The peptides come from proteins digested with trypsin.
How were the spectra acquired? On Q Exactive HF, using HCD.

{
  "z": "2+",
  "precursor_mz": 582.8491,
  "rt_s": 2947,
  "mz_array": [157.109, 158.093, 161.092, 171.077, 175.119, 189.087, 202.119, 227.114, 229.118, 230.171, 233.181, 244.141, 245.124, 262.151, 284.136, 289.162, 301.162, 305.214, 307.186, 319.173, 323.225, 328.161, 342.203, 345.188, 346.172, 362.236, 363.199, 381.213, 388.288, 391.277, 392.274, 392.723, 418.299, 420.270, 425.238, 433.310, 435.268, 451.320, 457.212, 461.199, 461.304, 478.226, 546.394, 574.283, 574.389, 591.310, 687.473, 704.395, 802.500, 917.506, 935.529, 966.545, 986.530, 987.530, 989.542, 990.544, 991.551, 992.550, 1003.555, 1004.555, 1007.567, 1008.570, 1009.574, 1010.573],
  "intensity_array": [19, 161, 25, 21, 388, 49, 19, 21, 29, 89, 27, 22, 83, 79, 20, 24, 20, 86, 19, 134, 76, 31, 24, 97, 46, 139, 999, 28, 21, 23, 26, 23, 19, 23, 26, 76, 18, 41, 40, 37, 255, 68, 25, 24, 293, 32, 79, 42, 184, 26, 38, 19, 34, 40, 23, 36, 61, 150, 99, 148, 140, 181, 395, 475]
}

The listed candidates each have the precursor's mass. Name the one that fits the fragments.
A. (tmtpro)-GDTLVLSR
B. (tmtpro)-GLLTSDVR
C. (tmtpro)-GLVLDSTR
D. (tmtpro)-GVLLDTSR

Option: D; peptide: (tmtpro)-GVLLDTSR.

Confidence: confident
Peak identities: y1-H2O (157.109) | y1-NH3 (158.093) | internal TS-CO (161.092) | internal TS-H2O (171.077) | y1 (175.119) | internal TS (189.087) | internal LD (229.118) | y2-H2O (244.141) | y2-NH3 (245.124) | y2 (262.151) | intact tag (305.214) | internal LLD (342.203) | y3-H2O (345.188) | y3-NH3 (346.172) | b1 (362.236) | y3 (363.199) | a2 (433.310) | y4-NH3 (461.199) | b2 (461.304) | y4 (478.226) | a3 (546.394) | y5-NH3 (574.283) | b3 (574.389) | y5 (591.310) | b4 (687.473) | y6 (704.395) | b5 (802.500)